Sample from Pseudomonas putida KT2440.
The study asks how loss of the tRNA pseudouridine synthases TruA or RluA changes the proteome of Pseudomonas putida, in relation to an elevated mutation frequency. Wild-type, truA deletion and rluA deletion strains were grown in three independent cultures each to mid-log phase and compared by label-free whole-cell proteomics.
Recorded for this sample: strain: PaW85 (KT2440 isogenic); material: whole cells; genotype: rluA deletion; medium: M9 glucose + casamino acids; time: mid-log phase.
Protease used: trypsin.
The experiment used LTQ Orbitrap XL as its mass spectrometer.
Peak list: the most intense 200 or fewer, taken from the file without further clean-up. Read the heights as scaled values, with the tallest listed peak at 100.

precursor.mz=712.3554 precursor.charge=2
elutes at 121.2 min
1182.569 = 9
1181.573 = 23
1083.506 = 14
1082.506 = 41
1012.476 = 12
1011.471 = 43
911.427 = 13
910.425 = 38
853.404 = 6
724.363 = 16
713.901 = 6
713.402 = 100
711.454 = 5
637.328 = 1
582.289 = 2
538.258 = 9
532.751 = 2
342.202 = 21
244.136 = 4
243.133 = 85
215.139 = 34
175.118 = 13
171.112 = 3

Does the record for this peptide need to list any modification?
Modifications to report: none.

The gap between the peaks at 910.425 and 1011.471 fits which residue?
Gap 101.046: threonine (T), residue mass 101.048.

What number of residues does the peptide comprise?
13 amino acid residues.

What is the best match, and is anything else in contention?
LEVATGESVTFDR
Match confidence: 99%

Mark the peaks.
internal VA 171.112, y1+ 175.118, a2+ 215.139, b2+ 243.133, b2+ isotope 244.136, b3+ 342.202, y10-H2O++ 532.751, y4+ 538.258, y11-H2O++ 582.289, y5+ 637.328, y6+ 724.363, y7+ 853.404, y8+ 910.425, y8+ isotope 911.427, y9+ 1011.471, y9+ isotope 1012.476, y10+ 1082.506, y10+ isotope 1083.506, y11+ 1181.573, y11+ isotope 1182.569

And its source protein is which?
Large ribosomal subunit protein bL21 (rplU, Q88Q10), residues 26 to 38.

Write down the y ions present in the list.
y1, y4, y5, y6, y7, y8, y9, y10 and y11.

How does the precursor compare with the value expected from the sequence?
From the calculated m/z, 712.3568, an error of -2.0 ppm follows.